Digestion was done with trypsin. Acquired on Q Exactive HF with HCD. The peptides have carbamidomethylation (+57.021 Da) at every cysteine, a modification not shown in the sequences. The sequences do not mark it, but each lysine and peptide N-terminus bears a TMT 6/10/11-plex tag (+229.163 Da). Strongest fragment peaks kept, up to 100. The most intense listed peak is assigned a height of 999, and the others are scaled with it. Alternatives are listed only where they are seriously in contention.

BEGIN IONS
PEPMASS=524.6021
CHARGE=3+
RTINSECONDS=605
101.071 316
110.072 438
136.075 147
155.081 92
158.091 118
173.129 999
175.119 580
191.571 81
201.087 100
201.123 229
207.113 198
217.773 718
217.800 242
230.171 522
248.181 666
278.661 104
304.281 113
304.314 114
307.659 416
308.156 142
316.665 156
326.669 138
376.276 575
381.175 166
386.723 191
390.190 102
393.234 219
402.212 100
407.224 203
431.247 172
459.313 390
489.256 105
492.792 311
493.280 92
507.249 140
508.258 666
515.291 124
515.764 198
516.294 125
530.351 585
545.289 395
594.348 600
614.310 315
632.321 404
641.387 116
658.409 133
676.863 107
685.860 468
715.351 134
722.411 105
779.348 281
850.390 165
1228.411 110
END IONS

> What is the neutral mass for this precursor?
A neutral mass of 1570.784 Da follows from (m/z − 1.00728) × 3.

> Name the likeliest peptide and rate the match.
SNNSM[+15.9949]AQAM[+15.9949]K
Estimated confidence: 99%
Other candidates: n/a

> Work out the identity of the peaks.
594.348 [y3] | 530.351 [y3-CH4SO] | 376.276 [y1] | 230.171 [intact tag] | 632.321 [b4] | 545.289 [b3] | 459.313 [y2-CH4SO] | 101.071 [immonium Q] | 614.310 [b4-H2O] | 779.348 [b5] | 431.247 [b2] | 850.390 [b6] | 658.409 [y4-CH4SO] | 722.411 [y4]

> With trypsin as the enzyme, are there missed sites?
It has none.

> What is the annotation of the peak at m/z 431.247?
The signal at m/z 431.247 is annotated b2: the first 2 residues (SN), charge 1+.